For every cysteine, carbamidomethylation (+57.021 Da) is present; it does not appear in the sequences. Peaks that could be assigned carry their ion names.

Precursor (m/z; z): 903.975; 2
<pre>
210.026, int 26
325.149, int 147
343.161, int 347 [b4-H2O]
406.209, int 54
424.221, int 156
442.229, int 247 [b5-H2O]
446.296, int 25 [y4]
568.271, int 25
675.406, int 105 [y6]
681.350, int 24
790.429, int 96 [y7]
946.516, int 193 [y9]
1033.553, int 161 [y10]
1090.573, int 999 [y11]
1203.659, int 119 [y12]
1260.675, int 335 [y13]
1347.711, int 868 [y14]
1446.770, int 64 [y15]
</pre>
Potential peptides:
1. ASTTVSGIGSGVDTQSIVK: 0.99
Share of listed intensity explained: 89% | Bonds covered: 10 of 18 | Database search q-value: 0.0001 | Protein: Flagellar hook-associated protein 2 (fliD, Q88ES7) | Location: 2-20 | Stretches of unproven order: A1-T4, G11-V12, T14-Q15, S16-K19

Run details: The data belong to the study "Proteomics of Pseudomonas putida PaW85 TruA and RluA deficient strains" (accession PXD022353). The sample originates from Pseudomonas putida KT2440. Sample conditions: strain: PaW85 (KT2440 isogenic); material: whole cells; genotype: truA deletion; medium: M9 glucose + casamino acids; time: mid-log phase. Protease used: trypsin. The mass spectrometer used for acquisition was LTQ Orbitrap XL.